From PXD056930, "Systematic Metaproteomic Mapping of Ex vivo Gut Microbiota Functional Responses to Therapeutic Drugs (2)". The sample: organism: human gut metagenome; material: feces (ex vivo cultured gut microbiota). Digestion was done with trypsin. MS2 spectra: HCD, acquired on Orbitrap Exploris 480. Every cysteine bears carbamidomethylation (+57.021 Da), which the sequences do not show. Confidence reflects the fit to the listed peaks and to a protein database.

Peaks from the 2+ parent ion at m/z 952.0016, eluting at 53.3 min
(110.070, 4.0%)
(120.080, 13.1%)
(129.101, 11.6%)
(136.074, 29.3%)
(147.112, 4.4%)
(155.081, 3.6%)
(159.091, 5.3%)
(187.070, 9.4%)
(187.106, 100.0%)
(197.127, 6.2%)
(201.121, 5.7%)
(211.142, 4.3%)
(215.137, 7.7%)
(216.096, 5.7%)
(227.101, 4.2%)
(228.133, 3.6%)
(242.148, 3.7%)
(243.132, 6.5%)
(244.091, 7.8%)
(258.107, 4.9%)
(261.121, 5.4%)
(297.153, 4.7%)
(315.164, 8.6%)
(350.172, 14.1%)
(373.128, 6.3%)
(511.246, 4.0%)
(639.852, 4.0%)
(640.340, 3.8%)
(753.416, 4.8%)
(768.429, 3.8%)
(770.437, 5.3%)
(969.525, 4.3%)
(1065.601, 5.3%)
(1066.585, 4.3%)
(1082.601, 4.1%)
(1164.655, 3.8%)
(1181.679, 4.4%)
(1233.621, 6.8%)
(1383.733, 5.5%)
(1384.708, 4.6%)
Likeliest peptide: QSVVDKIQALVDAGEYPA
Est. probability: 0.90
Could also be: none in contention
Elemental formula: C84H135N21O29 | Error: +8.0 ppm | Matched intensity: 68% | Backbone bonds with an ion: 8 of 17 | Termini: one end was not made by the enzyme | Residues the ladder does not order: Q1-S2, V4-I7, Q8-A9, D12-E15, P17-A18
Ion assignments:
(110.070, 4.0%) = unknown
(120.080, 13.1%) = unknown
(129.101, 11.6%) = unknown
(136.074, 29.3%) = immonium Y
(147.112, 4.4%) = unknown
(155.081, 3.6%) = unknown
(159.091, 5.3%) = unknown
(187.070, 9.4%) = internal-DA
(187.106, 100.0%) = y2
(197.127, 6.2%) = unknown
(201.121, 5.7%) = unknown
(211.142, 4.3%) = unknown
(215.137, 7.7%) = unknown
(216.096, 5.7%) = b2
(227.101, 4.2%) = unknown
(228.133, 3.6%) = unknown
(242.148, 3.7%) = internal-IQ
(243.132, 6.5%) = unknown
(244.091, 7.8%) = internal-DAG
(258.107, 4.9%) = internal-AGE
(261.121, 5.4%) = internal-YP
(297.153, 4.7%) = b3-18
(315.164, 8.6%) = b3
(350.172, 14.1%) = y3
(373.128, 6.3%) = unknown
(511.246, 4.0%) = b5-18
(639.852, 4.0%) = b12-18^2
(640.340, 3.8%) = b12-17^2
(753.416, 4.8%) = b7-17
(768.429, 3.8%) = unknown
(770.437, 5.3%) = b7
(969.525, 4.3%) = b9
(1065.601, 5.3%) = b10-17
(1066.585, 4.3%) = unknown
(1082.601, 4.1%) = b10
(1164.655, 3.8%) = b11-17
(1181.679, 4.4%) = b11
(1233.621, 6.8%) = unknown
(1383.733, 5.5%) = unknown
(1384.708, 4.6%) = unknown